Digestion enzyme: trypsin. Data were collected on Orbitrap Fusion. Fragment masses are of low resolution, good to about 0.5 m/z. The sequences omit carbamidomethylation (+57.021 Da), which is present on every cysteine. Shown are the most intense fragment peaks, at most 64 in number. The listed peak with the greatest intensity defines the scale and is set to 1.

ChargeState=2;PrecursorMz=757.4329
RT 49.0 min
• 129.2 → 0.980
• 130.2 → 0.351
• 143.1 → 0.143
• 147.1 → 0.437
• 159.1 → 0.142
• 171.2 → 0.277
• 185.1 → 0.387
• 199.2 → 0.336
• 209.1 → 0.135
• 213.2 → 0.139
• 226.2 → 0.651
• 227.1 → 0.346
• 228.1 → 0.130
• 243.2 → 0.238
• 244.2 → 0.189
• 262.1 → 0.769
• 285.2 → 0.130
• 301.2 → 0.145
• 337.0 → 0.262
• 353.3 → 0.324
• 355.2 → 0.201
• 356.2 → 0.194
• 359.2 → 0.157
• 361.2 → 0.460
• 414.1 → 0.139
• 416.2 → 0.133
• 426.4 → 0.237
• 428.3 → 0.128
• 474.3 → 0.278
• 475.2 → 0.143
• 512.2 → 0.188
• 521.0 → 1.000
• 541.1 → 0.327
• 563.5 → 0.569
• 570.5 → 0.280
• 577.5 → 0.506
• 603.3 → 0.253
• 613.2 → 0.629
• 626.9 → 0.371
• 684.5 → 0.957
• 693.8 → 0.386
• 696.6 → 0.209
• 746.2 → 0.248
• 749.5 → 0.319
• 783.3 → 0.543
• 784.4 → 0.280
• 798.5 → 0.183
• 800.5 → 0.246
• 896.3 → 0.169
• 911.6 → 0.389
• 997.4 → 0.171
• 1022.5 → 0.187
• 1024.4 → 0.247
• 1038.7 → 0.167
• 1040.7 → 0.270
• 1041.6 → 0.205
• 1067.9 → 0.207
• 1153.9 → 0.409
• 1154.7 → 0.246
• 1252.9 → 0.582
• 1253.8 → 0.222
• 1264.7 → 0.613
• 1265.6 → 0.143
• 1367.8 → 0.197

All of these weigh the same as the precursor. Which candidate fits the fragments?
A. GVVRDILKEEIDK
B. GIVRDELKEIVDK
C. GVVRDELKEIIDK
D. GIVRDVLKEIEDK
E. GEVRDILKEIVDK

B, GIVRDELKEIVDK.

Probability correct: 0.99
Fragment annotation: 147.1 y1 +K; 262.1 y2 +D; 361.2 y3 +V; 474.3 y4 +I; 603.3 y5 +E; 171.2 b2 +GI; 426.4 b4 +VR; 541.1 b5 +D; 783.3 b7 +EL; 911.6 b8 +K; 1040.7 b9 +E; 521.0 b9++; 1153.9 b10 +I; 577.5 b10++; 1252.9 b11 +V; 626.9 b11++; 1367.8 b12 +D; 684.5 b12++; 129.2 y1-H2O; 1022.5 b9-H2O; 143.1 a2; 784.4 b7 isotope; 1041.6 b9 isotope; 1154.7 b10 isotope; 1253.8 b11 isotope